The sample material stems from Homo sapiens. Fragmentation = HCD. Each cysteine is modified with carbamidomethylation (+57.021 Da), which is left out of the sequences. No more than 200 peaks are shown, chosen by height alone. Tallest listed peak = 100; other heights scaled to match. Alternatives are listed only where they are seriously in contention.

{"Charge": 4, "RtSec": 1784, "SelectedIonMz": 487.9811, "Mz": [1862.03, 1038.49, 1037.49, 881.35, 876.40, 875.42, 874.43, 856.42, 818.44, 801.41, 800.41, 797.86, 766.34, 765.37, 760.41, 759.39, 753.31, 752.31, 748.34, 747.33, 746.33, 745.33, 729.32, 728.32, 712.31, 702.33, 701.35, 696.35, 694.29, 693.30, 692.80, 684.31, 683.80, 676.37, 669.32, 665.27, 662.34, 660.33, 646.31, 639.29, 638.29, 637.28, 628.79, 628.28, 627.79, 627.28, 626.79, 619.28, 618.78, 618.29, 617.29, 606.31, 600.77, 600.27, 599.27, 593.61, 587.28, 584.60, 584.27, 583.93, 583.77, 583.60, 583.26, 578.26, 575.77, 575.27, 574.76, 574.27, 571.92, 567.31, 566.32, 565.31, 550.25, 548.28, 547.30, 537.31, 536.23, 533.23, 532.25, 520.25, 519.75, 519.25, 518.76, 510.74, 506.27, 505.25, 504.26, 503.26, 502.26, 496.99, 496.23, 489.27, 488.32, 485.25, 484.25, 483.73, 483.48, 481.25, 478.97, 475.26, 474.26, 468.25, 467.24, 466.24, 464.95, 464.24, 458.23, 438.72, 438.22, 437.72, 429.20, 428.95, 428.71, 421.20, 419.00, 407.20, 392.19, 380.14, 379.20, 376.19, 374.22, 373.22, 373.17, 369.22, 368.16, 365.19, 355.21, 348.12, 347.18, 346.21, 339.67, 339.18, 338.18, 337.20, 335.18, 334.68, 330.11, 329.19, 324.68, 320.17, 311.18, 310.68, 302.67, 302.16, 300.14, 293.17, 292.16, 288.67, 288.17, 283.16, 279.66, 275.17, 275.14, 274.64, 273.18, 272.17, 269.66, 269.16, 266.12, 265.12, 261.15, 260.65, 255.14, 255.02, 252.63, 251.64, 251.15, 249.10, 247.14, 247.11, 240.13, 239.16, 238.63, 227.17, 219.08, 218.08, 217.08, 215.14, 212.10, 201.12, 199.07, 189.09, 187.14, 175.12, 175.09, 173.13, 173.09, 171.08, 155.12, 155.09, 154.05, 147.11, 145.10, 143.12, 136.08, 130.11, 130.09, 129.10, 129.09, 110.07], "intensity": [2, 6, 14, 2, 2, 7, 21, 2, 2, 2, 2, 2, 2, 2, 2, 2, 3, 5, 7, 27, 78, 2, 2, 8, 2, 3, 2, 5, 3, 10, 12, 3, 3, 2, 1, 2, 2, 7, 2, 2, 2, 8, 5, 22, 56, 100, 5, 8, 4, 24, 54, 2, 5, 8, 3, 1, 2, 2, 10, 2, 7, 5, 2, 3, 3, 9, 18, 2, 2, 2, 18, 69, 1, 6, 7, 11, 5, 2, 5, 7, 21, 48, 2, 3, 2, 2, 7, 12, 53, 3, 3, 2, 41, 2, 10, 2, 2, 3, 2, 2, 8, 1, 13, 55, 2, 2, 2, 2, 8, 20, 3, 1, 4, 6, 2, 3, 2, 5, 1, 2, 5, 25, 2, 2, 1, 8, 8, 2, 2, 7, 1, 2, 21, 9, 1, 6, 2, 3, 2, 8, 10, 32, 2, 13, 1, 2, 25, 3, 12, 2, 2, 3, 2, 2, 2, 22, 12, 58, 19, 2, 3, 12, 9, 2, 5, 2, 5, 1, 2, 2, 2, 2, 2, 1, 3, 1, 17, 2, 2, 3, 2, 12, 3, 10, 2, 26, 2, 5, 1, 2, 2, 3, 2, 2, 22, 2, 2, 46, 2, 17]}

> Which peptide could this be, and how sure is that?
SIHQVMSEYKEN[Deamidated]ETPR [0.99]

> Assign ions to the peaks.
110.07 [Imm-H]; 136.08 [Imm-Y]; 173.13 [a2]; 175.12 [y1]; 189.09 [int(SE-28)]; 199.07 [int(SE-18)]; 201.12 [b2]; 217.08 [int(SE)]; 218.08 [int(SE) isotope]; 219.08 [int(MS)]; 251.15 [int(IH)]; 255.14 [y2-17]; 266.12 [int(HQ)]; 272.17 [y2]; 273.18 [y2 isotope]; 274.64 [b5-17^2+]; 283.16 [b5^2+]; 292.16 [int(YK)]; 293.17 [int(YK) isotope]; 300.14 [y5-18^2+]; 320.17 [b3-18]; 330.11 [int(MSE-18)]; 338.18 [b3]; 339.18 [b3 isotope]; 339.67 [b6-18^2+]; 348.12 [int(MSE)]; 355.21 [y3-18]; 365.19 [int(HQV)]; 373.17 [int(KEN[Deamidated])]; 373.22 [y3]; 374.22 [y3 isotope]; 379.20 [int(IHQ)]; 380.14 [int(SEY)]; 421.20 [int(EYK)]; 428.71 [y7-18^2+]; 429.20 [y7-17^2+]; 437.72 [y7^2+]; 438.22 [y7^2+ isotope]; 438.72 [y7^2+ 2nd isotope]; 466.24 [b4]; 467.24 [b4 isotope]; 468.25 [b4 2nd isotope]; 483.48 [precursor-18^4+]; 484.25 [y4-18]; 485.25 [y4-18 isotope]; 496.23 [int(HQVM)]; 502.26 [y4]; 503.26 [y4 isotope]; 519.25 [y8^2+]; 519.75 [y8^2+ isotope]; 520.25 [y8^2+ 2nd isotope]; 536.23 [int(YKEN[Deamidated])]; 537.31 [a5]; 547.30 [b5-18]; 548.28 [b5-17]; 550.25 [int(EYKE)]; 565.31 [b5]; 574.76 [y9-18^2+]; 575.27 [y9-18^2+ isotope]; 575.77 [y9-18^2+ 2nd isotope]; 583.60 [y14^3+]; 583.77 [y9^2+]; 583.93 [y14^3+ isotope]; 584.27 [y9^2+ isotope]; 599.27 [y5-18]; 617.29 [y5]; 618.29 [y5 isotope]; 627.28 [y10^2+]; 627.79 [y10^2+ isotope]; 628.28 [y10^2+ 2nd isotope]; 628.79 [y10^2+ 3rd isotope]; 683.80 [y11-18^2+]; 684.31 [y11-18^2+ isotope]; 692.80 [y11^2+]; 693.30 [y11^2+ isotope]; 696.35 [b6]; 728.32 [y6-18]; 729.32 [y6-18 isotope]; 746.33 [y6]; 747.33 [y6 isotope]; 748.34 [y6 2nd isotope]; 765.37 [b7-18]; 856.42 [y7-18]; 874.43 [y7]; 1037.49 [y8]; 1038.49 [y8 isotope]

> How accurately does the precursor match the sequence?
Calculated m/z: 487.9822; error: -2.2 ppm.

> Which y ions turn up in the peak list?
y1, y2, y3, y4, y5, y6, y7, y8, y9, y10, y11 and y14.